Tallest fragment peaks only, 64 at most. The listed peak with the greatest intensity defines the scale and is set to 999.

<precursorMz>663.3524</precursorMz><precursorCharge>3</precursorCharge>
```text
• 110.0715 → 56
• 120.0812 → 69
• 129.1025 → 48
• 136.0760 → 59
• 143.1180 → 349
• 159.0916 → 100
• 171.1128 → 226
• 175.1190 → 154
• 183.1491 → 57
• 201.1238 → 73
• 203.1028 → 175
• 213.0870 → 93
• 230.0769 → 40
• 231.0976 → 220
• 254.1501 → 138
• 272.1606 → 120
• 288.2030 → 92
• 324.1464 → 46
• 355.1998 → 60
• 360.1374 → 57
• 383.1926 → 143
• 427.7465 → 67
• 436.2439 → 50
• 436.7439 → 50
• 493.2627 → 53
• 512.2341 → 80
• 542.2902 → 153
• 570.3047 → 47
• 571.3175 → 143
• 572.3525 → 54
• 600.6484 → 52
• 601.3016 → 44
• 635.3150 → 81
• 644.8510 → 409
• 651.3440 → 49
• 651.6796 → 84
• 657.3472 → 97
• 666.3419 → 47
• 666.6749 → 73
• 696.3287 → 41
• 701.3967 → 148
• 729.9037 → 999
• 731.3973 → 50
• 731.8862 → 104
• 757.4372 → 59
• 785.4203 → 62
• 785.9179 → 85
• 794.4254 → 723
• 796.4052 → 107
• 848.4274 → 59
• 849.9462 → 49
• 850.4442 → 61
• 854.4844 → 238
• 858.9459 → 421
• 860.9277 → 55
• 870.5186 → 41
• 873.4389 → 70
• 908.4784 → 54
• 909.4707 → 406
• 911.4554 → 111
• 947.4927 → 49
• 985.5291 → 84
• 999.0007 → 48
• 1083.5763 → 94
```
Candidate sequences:
1) GLTEEGLFRMPGQANLVR, probability 99%
Modified residues: none | Monoisotopic mass: 1987.0309 Da | Protein match: Rho GTPase-activating protein 22 (ARHGAP22, Q7Z5H3) | Location: 187-204
Interpreted peaks:
mz,ion
120.0812,imm(F)
143.1180,a2
171.1128,b2
175.1190,y1
203.1028,int TE-CO
213.0870,int TE-H2O
231.0976,int TE
254.1501,b3-H2O
272.1606,b3
360.1374,int TEE
383.1926,b4-H2O
427.7465,y8++
493.2627,y9++
512.2341,b5-H2O
571.3175,y10++
572.3525,y5
644.8510,y11++
657.3472,precursor-H2O+++
701.3967,y12++
729.9037,y13++
757.4372,y7
785.4203,y14-H2O++
785.9179,y14-NH3++
794.4254,y14++
849.9462,y15-H2O++
850.4442,y15-H2O++ isotope
854.4844,y8
858.9459,y15++
909.4707,y16++
985.5291,y9

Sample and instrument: The sample was sourced from Homo sapiens. Proteins were cut into peptides with trypsin. The experiment used HCD for fragmentation.